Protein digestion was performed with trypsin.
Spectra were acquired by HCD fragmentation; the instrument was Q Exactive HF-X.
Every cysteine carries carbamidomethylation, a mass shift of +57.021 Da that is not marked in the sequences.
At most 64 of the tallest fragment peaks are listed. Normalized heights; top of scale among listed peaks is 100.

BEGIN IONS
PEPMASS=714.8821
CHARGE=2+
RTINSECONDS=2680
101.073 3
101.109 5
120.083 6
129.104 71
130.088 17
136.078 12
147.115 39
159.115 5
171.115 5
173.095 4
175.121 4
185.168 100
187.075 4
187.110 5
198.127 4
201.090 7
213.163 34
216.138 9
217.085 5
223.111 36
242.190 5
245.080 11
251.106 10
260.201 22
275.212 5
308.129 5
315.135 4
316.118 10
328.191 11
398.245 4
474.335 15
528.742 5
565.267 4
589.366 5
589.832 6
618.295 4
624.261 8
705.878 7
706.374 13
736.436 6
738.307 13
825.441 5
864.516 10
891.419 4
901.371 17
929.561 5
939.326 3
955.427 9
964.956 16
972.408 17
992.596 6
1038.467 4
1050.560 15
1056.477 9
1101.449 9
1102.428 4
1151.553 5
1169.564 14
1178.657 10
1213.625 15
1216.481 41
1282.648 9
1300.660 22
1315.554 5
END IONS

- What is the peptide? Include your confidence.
  KSYGEQFDTLLK
How sure: almost certain, 99%

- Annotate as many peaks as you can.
  101.073 immonium Q, 101.109 a1, 120.083 immonium F, 129.104 y1-H2O, 130.088 y1-NH3, 136.078 immonium Y, 147.115 y1, 198.127 b2-H2O, 216.138 b2, 242.190 y2-H2O, 260.201 y2, 308.129 int. SYG, 315.135 int. GEQ, 474.335 y4, 528.742 b9++, 565.267 b5, 589.366 y5, 705.878 p-H2O++, 706.374 p-NH3++, 736.436 y6, 955.427 b8, 1038.467 b9-H2O, 1050.560 y9, 1056.477 b9, 1151.553 b10-H2O, 1169.564 b10, 1213.625 y10, 1282.648 b11, 1300.660 y11

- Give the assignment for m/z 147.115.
  Peak at m/z 147.115, assigned y1: the last residue (K), charge 1+.

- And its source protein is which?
  Foldase protein PrsA (prsA, A0AAW8RA13, Carnobacterium divergens), residues 82 to 93.